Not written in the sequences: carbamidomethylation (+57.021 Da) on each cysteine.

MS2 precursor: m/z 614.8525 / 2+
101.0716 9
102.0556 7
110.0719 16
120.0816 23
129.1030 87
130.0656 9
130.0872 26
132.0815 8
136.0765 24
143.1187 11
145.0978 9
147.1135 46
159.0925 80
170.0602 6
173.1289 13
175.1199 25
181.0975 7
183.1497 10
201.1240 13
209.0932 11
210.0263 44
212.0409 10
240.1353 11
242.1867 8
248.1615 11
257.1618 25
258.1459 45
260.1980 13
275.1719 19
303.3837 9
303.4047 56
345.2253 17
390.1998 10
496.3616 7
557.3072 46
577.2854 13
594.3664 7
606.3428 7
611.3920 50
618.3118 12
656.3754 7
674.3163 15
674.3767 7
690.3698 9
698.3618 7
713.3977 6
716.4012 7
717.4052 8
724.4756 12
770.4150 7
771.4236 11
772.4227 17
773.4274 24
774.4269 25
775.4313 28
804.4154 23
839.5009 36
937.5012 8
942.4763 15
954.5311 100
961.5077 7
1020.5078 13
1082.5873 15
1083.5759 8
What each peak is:
imm Q: 101.0716
y1-H2O: 129.1030
y1-NH3: 130.0872
y1: 147.1135
y2-H2O: 257.1618
y2-NH3: 258.1459
y2: 275.1719
y3: 390.1998
b4: 496.3616
b5-NH3: 594.3664
precursor-NH3 2+: 606.3428
b5: 611.3920
y5: 618.3118
b6: 724.4756
b7: 839.5009
b8-NH3: 937.5012
y8-NH3: 942.4763
b8: 954.5311
b9: 1082.5873
Putative peptide: RLILDIDDQK
ID confidence: high
Chemical formula: C53H93N15O18 | Calculated mass: 1227.6823 Da | Precursor error: +6.6 ppm | Explained intensity: 42% | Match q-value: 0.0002 | Species: Drosophila melanogaster | Residues the ladder does not order: R1-L4

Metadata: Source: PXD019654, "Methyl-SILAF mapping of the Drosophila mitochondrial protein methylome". The biological source of the sample is Drosophila melanogaster. The digestion used trypsin. The fragmentation method was HCD.